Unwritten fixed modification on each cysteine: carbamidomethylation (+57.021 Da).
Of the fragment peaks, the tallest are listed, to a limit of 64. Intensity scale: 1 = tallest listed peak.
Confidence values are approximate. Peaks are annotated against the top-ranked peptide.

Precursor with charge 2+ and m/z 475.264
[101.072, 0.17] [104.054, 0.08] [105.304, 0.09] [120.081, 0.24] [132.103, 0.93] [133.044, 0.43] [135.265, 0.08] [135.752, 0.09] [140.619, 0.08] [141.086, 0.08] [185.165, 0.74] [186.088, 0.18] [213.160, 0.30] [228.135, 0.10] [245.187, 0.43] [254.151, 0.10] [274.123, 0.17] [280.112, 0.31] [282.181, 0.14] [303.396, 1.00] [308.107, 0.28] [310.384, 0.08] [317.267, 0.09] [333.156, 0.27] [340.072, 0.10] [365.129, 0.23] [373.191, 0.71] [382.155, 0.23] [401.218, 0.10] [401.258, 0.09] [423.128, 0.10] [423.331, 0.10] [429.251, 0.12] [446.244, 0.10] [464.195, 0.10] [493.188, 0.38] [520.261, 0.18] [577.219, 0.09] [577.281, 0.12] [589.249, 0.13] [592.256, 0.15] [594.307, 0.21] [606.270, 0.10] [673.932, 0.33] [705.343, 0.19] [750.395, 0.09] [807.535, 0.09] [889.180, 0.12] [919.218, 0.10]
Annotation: 101.072 is imm. Q; 120.081 is imm. F; 132.103 is y1; 133.044 is imm. C(cam); 185.165 is a2; 213.160 is b2; 245.187 is y2; 333.156 is int(FGQ); 365.129 is int(CFG); 373.191 is b3; 446.244 is int(FGQL); 493.188 is int(CFGQ); 520.261 is b4; 577.281 is b5; 705.343 is b6
Top hit: VICFGQLL (confidence 99%)
PTMs: only the fixed ones | Formula: C44H72N10O11S | Calculated monoisotopic mass: 948.5103 Da | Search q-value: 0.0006 | Precursor neutral mass: 948.513 Da

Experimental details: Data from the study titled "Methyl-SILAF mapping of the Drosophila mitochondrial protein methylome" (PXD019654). This sample is of Drosophila melanogaster origin. Protease used: trypsin. The peptide ions were fragmented by HCD.